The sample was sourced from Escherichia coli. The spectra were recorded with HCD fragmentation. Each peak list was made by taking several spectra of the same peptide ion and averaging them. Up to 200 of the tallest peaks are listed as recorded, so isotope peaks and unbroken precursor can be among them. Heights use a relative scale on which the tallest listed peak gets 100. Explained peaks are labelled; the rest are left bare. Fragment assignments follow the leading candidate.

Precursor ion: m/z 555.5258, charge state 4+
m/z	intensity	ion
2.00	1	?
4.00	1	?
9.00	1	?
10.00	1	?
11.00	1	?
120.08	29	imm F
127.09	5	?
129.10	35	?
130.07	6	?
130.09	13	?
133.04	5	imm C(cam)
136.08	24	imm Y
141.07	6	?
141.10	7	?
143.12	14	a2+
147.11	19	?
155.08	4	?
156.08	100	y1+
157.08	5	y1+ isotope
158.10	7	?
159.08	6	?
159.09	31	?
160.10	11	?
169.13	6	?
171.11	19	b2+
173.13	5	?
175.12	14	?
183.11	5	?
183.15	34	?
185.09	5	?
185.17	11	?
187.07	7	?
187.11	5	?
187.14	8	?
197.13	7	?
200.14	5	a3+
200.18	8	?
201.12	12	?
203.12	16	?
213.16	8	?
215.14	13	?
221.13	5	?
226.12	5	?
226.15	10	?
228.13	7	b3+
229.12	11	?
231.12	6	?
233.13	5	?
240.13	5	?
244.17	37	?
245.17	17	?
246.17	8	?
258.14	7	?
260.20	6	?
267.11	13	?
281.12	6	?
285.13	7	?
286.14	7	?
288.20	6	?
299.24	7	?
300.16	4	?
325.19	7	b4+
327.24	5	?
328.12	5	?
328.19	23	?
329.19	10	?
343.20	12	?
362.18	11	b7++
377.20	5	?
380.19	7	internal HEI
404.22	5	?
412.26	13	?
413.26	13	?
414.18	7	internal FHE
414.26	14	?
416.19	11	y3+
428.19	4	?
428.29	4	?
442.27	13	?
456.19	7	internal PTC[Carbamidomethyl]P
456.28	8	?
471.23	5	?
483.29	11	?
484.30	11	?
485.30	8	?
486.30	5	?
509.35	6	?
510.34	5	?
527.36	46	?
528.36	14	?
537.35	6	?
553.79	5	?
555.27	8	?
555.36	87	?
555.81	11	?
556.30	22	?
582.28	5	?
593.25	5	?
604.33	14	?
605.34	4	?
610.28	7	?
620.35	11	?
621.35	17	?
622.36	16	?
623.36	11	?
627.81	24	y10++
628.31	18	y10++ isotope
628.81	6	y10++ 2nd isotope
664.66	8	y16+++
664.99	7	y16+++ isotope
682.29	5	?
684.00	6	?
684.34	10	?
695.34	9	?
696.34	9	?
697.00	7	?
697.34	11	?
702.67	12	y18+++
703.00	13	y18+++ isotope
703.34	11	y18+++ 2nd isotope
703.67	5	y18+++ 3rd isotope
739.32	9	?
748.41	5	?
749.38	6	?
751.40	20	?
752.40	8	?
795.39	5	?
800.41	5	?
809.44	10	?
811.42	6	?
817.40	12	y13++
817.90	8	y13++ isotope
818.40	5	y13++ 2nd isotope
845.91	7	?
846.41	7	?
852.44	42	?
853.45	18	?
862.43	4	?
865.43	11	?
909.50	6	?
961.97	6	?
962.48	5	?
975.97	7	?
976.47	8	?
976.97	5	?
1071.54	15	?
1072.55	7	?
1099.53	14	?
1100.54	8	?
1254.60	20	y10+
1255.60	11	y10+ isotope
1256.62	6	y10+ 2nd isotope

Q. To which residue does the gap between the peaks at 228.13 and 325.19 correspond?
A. The gap equals 97.06 and corresponds to proline (P), which has a residue mass of 97.05.

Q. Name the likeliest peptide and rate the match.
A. LGGPNFHEIPINRPTC[Carbamidomethyl]PYH 99%

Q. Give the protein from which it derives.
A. Catalase HPII (katE, P21179), residues 423 to 441.

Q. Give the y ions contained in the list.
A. y1, y3, y10, y13, y16 and y18.